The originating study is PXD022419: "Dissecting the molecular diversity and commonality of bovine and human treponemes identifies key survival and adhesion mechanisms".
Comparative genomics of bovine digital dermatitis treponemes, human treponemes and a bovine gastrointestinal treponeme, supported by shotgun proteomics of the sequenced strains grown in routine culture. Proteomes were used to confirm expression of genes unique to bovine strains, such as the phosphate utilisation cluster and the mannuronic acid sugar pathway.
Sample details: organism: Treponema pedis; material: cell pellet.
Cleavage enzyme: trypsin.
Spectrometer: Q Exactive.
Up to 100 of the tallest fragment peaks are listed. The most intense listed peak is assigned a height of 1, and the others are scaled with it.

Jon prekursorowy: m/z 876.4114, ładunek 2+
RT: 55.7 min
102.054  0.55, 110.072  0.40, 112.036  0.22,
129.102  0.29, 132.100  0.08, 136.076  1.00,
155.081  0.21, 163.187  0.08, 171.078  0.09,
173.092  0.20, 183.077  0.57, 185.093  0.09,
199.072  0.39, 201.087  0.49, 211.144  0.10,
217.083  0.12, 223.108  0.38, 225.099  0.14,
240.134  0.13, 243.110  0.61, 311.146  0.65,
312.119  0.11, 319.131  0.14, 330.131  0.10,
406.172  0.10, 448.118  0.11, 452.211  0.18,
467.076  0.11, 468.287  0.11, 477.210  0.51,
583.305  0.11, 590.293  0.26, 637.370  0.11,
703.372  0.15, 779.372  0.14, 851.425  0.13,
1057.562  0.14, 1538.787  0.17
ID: EAESYDGPSIIIAYSH
Reliability: 99%
Next best: none in contention
PTMs: none | Chemical formula: C78H114N18O28 | Monoisotopic mass: 1750.8050 Da | Matched intensity: 65% | Cleavages seen: 8 of 15 | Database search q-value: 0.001 | Residues the ladder does not order: E1-A2, S4-D6, G7-I10, S15-H16
Explained peaks: y2 = 243.110 | y3 = 406.172 | y4 = 477.210 | y5 = 590.293 | y6 = 703.372 | y10 = 1057.562 | b2 = 201.087 | b3 = 330.131 | y2-18 = 225.099 | b2-18 = 183.077 | b3-18 = 312.119 | a1 = 102.054 | a2 = 173.092 | int(GP) = 155.081 | int(PS) = 185.093 | int(ES-18) = 199.072 | int(ES) = 217.083 | immonium H = 110.072 | immonium Y = 136.076